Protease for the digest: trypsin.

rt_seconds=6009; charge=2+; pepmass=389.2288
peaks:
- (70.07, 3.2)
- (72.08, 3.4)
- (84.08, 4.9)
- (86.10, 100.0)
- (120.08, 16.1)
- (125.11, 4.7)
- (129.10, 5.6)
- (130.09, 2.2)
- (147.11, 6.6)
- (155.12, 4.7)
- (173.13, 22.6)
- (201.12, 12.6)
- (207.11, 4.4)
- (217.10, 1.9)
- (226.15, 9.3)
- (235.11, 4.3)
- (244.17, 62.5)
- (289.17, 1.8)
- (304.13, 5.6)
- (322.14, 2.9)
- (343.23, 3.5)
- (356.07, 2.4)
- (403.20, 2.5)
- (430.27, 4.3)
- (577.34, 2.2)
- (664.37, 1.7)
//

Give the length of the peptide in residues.
Residue count: 7.

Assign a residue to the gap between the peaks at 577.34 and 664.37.
They sit 87.03 apart, and that matches serine (S) (residue mass 87.03).

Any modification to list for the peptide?
The answer is no.

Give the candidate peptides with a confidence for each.
* LSFSVPK (high)

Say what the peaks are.
m/z 70.07: imm(P)
m/z 72.08: imm(V)
m/z 84.08: imm(K-NH3)
m/z 86.10: imm(L/I)
m/z 120.08: imm(F)
m/z 129.10: y1-H2O
m/z 130.09: y1-NH3
m/z 147.11: y1
m/z 173.13: a2
m/z 201.12: b2
m/z 207.11: internal SF-CO
m/z 217.10: internal SF-H2O
m/z 226.15: y2-H2O
m/z 235.11: internal SF
m/z 244.17: y2
m/z 289.17: y5²⁺
m/z 304.13: internal SFS-H2O
m/z 322.14: internal SFS
m/z 343.23: y3
m/z 430.27: y4
m/z 577.34: y5
m/z 664.37: y6

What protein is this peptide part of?
Probable iron chelatin transport ATP-binding protein HP_0888 (HP_0888, O05732, Helicobacter pylori), residues 21 to 27.

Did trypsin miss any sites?
None were missed.

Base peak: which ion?
The peak at m/z 86.10 belongs to imm(L/I), i.e. the immonium ion of leucine or isoleucine.